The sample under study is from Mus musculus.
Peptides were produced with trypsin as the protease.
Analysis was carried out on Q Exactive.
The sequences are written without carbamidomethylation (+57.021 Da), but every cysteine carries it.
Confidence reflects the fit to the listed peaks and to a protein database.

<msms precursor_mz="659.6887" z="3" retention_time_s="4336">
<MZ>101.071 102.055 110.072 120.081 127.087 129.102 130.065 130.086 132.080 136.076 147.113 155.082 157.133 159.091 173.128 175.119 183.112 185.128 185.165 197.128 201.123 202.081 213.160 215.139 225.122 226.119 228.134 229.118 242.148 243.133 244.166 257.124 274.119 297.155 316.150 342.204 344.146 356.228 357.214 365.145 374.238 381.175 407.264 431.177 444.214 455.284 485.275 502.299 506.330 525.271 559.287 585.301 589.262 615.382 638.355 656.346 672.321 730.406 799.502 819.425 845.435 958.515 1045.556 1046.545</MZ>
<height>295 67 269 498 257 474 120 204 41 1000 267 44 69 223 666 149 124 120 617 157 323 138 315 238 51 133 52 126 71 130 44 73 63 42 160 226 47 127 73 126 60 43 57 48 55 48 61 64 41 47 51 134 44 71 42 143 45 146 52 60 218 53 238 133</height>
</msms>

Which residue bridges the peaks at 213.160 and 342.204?
Observed difference: 129.044. Matching residue: glutamate (E). Residue mass: 129.043.

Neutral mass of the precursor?
Applying (m/z − 1.00728) × 3 yields 1976.044 Da.

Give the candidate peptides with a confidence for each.
VIELSNYISLDDLQQVK - firm, 99%

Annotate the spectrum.
101.071 (imm(Q)), 102.055 (imm(E)), 129.102 (y1-H2O), 130.086 (y1-NH3), 136.076 (imm(Y)), 147.113 (y1), 185.165 (a2), 213.160 (b2), 316.150 (SLD internal), 342.204 (b3), 344.146 (LDD internal), 356.228 (y3-H2O), 357.214 (y3-NH3), 365.145 (SNY internal), 374.238 (y3), 431.177 (SLDD internal), 455.284 (b4), 485.275 (y4-NH3), 502.299 (y4), 615.382 (y5), 638.355 (b6-H2O), 730.406 (y6), 819.425 (b7), 845.435 (y7), 958.515 (y8), 1045.556 (y9)

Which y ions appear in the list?
y1, y3, y4, y5, y6, y7, y8 and y9.

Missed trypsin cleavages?
No.

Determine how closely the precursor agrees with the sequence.
The calculated m/z comes out at 659.6895, for an error of -1.2 ppm.